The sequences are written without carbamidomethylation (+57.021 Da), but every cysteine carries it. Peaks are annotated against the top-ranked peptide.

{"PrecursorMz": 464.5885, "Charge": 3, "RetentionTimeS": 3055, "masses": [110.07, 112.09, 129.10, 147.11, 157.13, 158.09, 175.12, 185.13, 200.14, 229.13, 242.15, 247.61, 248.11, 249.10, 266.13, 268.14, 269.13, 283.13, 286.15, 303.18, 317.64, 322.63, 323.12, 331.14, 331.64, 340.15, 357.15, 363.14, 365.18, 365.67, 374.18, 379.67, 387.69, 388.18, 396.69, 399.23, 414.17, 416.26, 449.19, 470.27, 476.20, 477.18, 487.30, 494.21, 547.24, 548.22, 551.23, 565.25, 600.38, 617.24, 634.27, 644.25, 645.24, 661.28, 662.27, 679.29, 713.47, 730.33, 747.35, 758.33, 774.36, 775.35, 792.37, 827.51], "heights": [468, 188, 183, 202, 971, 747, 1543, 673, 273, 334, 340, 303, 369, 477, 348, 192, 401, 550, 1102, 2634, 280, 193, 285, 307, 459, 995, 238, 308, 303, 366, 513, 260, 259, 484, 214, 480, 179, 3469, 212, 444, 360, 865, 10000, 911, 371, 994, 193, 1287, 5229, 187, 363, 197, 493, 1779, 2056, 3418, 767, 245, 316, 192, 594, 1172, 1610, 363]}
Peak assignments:
mz,ion
110.07,immonium H
112.09,immonium R-NH3
157.13,int(LA-CO)
158.09,y1-NH3
175.12,y1
185.13,int(LA)
229.13,y2-NH3
242.15,int(ALG)
247.61,b4²⁺
248.11,b2-H2O
249.10,b2-NH3
266.13,b2
283.13,b5²⁺
286.15,y3-NH3
303.18,y3
331.14,b6-H2O²⁺
331.64,b6-NH3²⁺
340.15,b6²⁺
363.14,b3-NH3
387.69,b7-H2O²⁺
388.18,b7-NH3²⁺
396.69,b7²⁺
399.23,y4-NH3
414.17,int(NNAN)
416.26,y4
470.27,y5-NH3
476.20,b4-H2O
477.18,b4-NH3
487.30,y5
494.21,b4
547.24,b5-H2O
548.22,b5-NH3
565.25,b5
600.38,y6
661.28,b6-H2O
662.27,b6-NH3
679.29,b6
713.47,y7
774.36,b7-H2O
775.35,b7-NH3
792.37,b7
827.51,y8
Suggested sequence: QHNNANILALGAR
Probability correct: 0.99
Theoretical neutral mass: 1390.7429 Da
Mass error: +0.5 ppm
Matched intensity: 89%
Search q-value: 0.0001
Source protein: Ribose-5-phosphate isomerase B (rpiB, A0A857DLZ3)
Residues: 97-109
Organism: Dehalobacter restrictus
Measured neutral mass: 1390.744 Da

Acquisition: Sampled organism(s): Dehalobacter restrictus. Protease used: trypsin. The measurements used Orbitrap Exploris 480 as the mass spectrometer and HCD for fragmentation.